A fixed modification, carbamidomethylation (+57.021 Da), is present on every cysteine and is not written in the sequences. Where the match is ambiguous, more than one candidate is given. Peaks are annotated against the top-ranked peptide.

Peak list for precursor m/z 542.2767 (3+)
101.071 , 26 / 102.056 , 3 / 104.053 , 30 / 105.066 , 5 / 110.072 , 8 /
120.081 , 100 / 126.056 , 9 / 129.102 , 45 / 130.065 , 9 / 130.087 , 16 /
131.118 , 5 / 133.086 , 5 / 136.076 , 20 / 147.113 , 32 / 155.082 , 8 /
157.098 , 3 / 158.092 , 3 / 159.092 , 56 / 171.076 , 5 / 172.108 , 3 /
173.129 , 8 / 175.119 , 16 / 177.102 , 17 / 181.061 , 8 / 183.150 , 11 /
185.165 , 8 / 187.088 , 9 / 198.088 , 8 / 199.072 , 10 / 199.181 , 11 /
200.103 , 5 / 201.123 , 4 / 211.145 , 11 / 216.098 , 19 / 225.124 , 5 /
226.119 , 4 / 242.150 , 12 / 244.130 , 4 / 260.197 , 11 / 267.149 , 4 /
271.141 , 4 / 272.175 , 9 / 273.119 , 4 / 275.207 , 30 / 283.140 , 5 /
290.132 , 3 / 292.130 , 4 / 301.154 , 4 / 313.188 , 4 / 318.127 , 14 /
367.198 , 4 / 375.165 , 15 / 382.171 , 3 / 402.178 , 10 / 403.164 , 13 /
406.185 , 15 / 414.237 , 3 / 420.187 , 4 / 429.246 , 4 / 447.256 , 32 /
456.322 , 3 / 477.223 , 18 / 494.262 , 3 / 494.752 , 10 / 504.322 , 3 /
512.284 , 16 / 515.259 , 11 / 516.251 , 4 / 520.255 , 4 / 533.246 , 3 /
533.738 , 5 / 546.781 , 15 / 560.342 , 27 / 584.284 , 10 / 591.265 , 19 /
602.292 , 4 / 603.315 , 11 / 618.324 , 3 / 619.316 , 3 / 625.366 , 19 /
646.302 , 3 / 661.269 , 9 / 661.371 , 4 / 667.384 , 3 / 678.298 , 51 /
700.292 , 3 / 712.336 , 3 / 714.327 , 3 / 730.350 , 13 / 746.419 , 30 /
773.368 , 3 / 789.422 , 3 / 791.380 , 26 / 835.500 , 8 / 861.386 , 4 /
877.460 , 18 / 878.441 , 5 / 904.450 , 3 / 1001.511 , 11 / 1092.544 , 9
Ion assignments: 147.113 y1 +K | 275.207 y2 +K | 447.256 y4 +GD | 560.342 y5 +I | 746.419 y6 +W | 877.460 y7 +M | 1092.544 y9 +SQ | 546.781 y9^2+ | 603.315 y10^2+ +L | 216.098 b2 +QS | 273.119 b3 +G | 420.187 b4 +F | 129.102 y1-18 | 130.087 y1-17 | 429.246 y4-18 | 494.262 y8-18^2+ | 494.752 y8-17^2+ | 198.088 b2-18 | 199.072 b2-17 | 402.178 b4-18 | 403.164 b4-17 | 515.259 b5-18 | 602.292 b6-18 | 730.350 b7-18 | 861.386 b8-18 | 101.071 a1 | 173.129 int(LS-28) | 201.123 int(LS) | 244.130 int(DK) | 290.132 int(MW-28) | 292.130 int(SGF) | 318.127 int(MW) | 414.237 int(IGDK) | 104.053 Imm-M | 120.081 Imm-F | 159.092 Imm-W
First choice: QSGFLSQMWIGDKK - 99%
PTMs: none | Elemental formula: C73H113N19O21S | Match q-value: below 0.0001 | Organism: Escherichia coli | Neutral mass: 1623.808 Da | Order not shown by the fragments: Q1-S2, S6-Q7, G11-D12

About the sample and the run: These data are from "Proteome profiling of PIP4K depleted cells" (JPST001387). The sample is from Homo sapiens. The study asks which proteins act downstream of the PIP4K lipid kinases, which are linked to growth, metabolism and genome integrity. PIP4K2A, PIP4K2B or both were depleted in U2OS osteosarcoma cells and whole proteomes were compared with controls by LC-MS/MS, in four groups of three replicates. Sample conditions: strain: U2OS; material: cells. Digested with trypsin. Instrument of acquisition: Q Exactive.